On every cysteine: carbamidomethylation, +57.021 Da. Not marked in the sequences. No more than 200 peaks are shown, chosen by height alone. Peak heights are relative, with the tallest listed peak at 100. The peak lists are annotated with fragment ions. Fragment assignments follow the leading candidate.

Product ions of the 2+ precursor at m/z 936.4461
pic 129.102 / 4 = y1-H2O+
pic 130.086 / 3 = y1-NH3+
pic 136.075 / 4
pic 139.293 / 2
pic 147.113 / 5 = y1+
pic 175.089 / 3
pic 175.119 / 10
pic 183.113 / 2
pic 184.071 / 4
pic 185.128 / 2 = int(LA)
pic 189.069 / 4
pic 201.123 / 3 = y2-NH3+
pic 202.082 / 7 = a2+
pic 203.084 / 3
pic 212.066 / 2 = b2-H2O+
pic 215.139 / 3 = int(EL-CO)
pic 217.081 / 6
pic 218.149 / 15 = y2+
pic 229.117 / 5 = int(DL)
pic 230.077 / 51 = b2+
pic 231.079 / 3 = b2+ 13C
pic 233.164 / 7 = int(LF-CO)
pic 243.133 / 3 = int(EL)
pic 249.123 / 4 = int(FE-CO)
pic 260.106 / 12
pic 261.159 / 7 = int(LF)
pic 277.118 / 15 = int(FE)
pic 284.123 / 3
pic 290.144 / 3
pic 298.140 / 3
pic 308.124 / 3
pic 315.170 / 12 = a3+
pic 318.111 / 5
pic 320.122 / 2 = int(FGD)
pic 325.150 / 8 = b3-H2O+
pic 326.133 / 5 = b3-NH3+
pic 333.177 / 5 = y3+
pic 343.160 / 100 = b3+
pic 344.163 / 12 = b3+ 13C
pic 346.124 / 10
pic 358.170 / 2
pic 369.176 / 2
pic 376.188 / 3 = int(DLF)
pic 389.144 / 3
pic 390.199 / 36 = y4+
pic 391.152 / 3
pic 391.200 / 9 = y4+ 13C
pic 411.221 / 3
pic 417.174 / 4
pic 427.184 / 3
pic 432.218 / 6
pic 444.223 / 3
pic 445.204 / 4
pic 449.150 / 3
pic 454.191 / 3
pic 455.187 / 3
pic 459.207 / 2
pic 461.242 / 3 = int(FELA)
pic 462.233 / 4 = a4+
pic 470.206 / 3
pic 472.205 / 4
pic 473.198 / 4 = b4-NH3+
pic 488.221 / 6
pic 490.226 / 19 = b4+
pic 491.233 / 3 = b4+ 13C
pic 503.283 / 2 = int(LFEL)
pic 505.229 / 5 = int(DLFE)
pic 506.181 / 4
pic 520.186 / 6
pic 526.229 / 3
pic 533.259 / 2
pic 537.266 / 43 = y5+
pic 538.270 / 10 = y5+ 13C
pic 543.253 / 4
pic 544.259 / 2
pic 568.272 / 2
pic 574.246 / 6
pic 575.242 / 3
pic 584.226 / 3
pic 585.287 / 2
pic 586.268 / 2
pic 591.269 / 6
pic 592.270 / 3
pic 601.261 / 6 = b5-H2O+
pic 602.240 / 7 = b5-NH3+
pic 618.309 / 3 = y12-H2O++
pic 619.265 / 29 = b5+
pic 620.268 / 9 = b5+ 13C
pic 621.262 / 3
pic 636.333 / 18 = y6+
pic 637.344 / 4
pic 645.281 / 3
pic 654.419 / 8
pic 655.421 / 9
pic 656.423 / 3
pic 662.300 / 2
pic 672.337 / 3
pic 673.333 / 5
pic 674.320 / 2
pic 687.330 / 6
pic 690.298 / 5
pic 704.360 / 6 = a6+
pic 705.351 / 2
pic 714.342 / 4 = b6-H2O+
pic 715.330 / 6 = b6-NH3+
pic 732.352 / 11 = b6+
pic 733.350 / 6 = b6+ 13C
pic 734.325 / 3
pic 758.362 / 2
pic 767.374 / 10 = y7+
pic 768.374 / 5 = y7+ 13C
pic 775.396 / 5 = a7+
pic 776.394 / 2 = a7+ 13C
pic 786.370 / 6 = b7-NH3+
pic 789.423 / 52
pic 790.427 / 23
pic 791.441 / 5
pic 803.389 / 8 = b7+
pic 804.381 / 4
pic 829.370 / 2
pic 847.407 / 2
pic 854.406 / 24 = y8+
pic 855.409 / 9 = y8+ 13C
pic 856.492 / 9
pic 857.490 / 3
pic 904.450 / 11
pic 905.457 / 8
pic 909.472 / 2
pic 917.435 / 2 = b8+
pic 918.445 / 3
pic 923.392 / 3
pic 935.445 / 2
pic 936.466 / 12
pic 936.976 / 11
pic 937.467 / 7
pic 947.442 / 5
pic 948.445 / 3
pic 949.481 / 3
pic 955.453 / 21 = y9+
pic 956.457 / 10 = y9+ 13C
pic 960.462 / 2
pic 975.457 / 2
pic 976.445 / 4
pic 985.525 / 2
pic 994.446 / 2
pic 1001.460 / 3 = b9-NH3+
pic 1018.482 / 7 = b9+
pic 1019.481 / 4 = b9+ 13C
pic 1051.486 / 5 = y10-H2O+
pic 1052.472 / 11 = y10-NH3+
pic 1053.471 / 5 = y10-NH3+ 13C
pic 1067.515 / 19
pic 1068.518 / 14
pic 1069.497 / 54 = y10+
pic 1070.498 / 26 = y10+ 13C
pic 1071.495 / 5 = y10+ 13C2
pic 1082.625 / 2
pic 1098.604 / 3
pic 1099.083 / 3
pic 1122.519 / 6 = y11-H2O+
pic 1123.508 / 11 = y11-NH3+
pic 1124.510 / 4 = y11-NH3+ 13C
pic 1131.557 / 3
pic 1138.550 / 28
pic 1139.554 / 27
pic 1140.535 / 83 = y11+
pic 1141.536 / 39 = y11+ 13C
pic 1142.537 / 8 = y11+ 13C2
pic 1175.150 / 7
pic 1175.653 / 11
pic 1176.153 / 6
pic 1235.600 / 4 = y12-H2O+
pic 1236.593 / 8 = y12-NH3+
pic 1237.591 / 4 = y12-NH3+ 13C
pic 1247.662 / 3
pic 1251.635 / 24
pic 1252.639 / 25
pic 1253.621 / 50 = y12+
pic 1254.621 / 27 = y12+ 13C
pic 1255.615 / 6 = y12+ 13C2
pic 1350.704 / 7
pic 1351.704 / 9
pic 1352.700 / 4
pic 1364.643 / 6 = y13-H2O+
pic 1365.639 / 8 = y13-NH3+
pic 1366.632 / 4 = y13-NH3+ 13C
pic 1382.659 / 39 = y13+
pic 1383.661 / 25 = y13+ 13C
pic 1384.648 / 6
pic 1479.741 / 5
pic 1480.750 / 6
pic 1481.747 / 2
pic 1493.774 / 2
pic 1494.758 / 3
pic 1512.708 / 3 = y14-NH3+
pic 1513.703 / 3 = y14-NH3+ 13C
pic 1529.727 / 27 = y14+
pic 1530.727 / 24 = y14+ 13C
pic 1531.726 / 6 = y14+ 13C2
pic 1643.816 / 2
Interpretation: NDLFELANTSMVFGDAK [99%]
Mods: none | Monoisotopic mass: 1870.8771 Da | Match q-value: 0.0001 | Observed mass: 1870.878 Da | Order taken from the database: N1-D2

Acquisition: Experimental condition: organism: Synechococcus; treatment: uninfected. Protein digestion was performed with trypsin. Fragment spectra were generated by HCD and measured on Q Exactive.